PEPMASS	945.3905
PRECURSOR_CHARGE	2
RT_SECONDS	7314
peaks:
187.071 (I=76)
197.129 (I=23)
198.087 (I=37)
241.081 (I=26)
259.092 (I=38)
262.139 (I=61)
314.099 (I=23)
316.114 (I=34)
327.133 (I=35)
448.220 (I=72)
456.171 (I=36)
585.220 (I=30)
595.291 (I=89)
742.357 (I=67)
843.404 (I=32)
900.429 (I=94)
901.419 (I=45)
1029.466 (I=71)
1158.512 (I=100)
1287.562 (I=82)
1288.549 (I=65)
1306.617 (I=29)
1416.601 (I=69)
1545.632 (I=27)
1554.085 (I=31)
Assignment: GTGEEEEEEGTFFWDK
Chance of being right: 99%
Chemical formula: C83H112N18O33
Intensity explained: 83%
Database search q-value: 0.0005
Species: Aquifex aeolicus
Specificity: one end was not made by the enzyme
Order not fixed by the main ion series: G1-E4, D15-K16
Interpreted peaks: 262.14 is y2, 448.22 is y3, 595.29 is y4, 742.36 is y5, 843.40 is y6, 900.43 is y7, 1029.47 is y8, 1158.51 is y9, 1287.56 is y10, 1416.60 is y11, 1545.63 is y12, 198.09 is b3-H2O, 327.13 is b4-H2O, 456.17 is b5-H2O, 585.22 is b6-H2O, 187.07 is GE internal, 241.08 is EE-H2O internal, 259.09 is EE internal, 316.11 is GEE internal

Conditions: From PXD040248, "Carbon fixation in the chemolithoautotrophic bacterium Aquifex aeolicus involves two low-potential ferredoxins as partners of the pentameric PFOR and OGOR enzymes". The sample is from Aquifex aeolicus. Sample conditions: strain: VF5; material: cells; medium: SME mineral medium with thiosulfate under H2/CO2; time: late exponential phase; extract: total protein extract (5% SDS), S-Trap digestion. The protein sample was treated with trypsin for digestion. The fragmentation method was HCD, and the measurements were made on Q Exactive.